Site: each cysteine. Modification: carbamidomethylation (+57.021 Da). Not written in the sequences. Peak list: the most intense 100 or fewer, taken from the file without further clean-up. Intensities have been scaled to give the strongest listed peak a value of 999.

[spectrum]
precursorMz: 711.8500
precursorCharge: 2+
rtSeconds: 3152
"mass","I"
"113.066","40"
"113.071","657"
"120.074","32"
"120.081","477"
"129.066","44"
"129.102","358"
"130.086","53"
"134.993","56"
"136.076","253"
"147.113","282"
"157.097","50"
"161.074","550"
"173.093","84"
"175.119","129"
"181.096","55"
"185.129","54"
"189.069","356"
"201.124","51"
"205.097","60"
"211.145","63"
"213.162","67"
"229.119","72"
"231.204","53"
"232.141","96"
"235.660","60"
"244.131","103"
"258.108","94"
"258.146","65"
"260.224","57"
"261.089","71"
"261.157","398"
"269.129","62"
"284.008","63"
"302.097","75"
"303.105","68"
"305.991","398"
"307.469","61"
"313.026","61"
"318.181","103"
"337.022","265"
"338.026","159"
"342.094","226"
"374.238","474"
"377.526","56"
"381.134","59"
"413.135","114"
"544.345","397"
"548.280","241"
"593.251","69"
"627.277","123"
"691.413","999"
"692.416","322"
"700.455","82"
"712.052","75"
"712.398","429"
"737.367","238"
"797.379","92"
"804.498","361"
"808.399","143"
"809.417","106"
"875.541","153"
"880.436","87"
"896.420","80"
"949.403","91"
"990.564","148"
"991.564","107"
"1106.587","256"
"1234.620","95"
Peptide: GMEDDAIFGILNK (0.99)
Intensity explained: 51%; Source protein: Protein phosphatase Slingshot homolog 1 (SSH1, Q8WYL5); Taxon: Homo sapiens; Stretches of unproven order: G1-M2, E3-D4, G9-I10
Matched peaks:
147.113: y1
261.157: y2
374.238: y3
544.345: y5
691.413: y6
804.498: y7
875.541: y8
990.564: y9
1234.620: y11
189.069: b2
129.102: y1-H2O
130.086: y1-NH3
244.131: y2-NH3
161.074: a2
185.129: internal AI
205.097: internal FG
261.089: internal ME
302.097: internal DDA
318.181: internal IFG
120.081: imm(F)
692.416: y6 iso1
991.564: y9 iso1

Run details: Source organism: Homo sapiens. Fragment ions were generated by HCD.